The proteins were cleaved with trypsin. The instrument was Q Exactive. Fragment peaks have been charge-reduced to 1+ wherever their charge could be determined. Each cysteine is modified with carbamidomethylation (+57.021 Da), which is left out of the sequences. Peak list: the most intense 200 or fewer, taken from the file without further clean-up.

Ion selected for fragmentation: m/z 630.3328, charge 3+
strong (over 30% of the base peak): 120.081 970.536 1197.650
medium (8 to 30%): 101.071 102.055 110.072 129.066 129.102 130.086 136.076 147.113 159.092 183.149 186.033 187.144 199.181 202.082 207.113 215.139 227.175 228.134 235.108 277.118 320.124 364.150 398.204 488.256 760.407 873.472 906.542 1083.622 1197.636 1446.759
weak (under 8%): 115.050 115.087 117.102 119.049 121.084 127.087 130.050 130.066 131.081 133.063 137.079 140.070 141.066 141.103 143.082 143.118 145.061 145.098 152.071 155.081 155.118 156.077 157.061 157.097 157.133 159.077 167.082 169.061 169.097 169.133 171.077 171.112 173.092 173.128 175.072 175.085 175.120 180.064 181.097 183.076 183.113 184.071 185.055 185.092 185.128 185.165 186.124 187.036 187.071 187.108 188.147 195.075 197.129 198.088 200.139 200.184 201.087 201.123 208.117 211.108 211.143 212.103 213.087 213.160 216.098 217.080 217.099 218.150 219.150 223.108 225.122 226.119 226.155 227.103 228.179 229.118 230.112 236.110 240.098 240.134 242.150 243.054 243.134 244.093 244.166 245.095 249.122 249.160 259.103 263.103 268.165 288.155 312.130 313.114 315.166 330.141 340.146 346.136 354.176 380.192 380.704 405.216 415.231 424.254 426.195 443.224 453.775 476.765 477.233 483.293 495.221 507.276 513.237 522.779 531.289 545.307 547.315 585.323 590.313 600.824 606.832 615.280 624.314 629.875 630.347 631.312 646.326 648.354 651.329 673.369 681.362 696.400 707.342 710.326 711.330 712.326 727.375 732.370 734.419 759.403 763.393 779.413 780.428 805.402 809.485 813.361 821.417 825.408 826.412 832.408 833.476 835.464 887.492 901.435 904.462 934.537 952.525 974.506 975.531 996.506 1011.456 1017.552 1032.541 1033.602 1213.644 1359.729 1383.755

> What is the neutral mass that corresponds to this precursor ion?
Computed: 1887.977 Da. Method: (m/z − 1.00728) × 3.

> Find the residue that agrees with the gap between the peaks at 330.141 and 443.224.
Observed 113.083, residue mass 113.084, matched to leucine or isoleucine (L/I).

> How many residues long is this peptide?
Residue count: 18.

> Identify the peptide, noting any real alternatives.
AGSNLSFELPLSGKPM[Oxidation]PK 0.99

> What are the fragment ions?
- 147.113: y1+
- 244.166: y2+
- 488.256: y4+
- 673.369: y6+
- 760.407: y7+
- 380.704: y7++
- 970.536: y9+
- 1083.622: y10+
- 606.832: y11++
- 1359.729: y12+
- 1446.759: y13+
- 780.428: y14++
- 129.066: b2+
- 216.098: b3+
- 330.141: b4+
- 443.224: b5+
- 129.102: y1-H2O+
- 130.086: y1-NH3+
- 226.155: y2-H2O+
- 424.254: y4-CH4SO+
- 696.400: y7-CH4SO+
- 809.485: y8-CH4SO+
- 906.542: y9-CH4SO+
- 952.525: y9-H2O+
- 476.765: y9-H2O++
- 198.088: b3-H2O+
- 312.130: b4-H2O+
- 313.114: b4-NH3+
- 426.195: b5-NH3+
- 513.237: b6-NH3+
- 901.435: b9-H2O+
- 101.071: a2+
- 415.231: a5+
- 259.103: internal GSN
- 315.166: internal SNL
- 346.136: internal SFE-H2O
- 364.150: internal SFE
- 477.233: internal LSFE
- 483.293: internal PLSGK
- 102.055: Imm-E
- 120.081: Imm-F
- 121.084: Imm-F isotope